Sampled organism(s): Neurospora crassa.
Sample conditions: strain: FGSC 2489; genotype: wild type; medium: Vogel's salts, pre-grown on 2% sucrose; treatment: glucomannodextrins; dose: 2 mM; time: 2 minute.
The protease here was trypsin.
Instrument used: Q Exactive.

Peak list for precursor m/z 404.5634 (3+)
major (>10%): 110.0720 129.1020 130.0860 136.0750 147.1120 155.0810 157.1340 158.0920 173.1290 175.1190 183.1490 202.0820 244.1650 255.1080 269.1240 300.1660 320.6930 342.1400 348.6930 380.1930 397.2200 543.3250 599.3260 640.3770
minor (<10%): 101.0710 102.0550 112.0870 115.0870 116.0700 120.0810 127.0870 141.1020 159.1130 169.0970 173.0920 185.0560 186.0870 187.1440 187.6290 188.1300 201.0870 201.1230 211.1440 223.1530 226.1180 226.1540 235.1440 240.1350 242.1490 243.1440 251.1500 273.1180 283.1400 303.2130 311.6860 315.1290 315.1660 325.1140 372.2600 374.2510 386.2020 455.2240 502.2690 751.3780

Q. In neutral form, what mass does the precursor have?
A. Applying (m/z − 1.00728) × 3 yields 1210.668 Da.

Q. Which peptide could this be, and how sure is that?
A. ISNASVPGNKPK
P(correct): 99%

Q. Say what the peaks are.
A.
129.1020 → y1-H2O
130.0860 → y1-NH3
147.1120 → y1
173.1290 → a2
201.1230 → b2
226.1540 → y2-H2O
235.1440 → y4-NH3++
244.1650 → y2
255.1080 → internal-SNA-H2O
269.1240 → internal-PGN
273.1180 → internal-SNA
300.1660 → internal-GNK
315.1660 → b3
320.6930 → y6++
372.2600 → y3
386.2020 → b4
397.2200 → internal-PGNK
455.2240 → b5-H2O
543.3250 → y5
640.3770 → y6